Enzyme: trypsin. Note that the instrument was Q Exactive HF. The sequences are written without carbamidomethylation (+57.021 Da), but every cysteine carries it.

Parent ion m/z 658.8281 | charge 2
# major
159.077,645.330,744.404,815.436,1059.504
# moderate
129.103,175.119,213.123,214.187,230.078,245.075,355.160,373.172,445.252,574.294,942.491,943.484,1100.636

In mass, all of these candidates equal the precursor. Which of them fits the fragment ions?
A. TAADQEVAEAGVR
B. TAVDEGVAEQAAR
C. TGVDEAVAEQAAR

C, which is TGVDEAVAEQAAR. Matched b and y ions: 1 for A, 5 for B and 9 for C.

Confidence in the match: 0.99
What each peak is:
* 159.08 = b2
* 175.12 = y1
* 245.08 = internal-DE
* 355.16 = b4-H2O
* 373.17 = b4
* 445.25 = y4
* 574.29 = y5
* 645.33 = y6
* 744.40 = y7
* 815.44 = y8
* 1059.50 = y10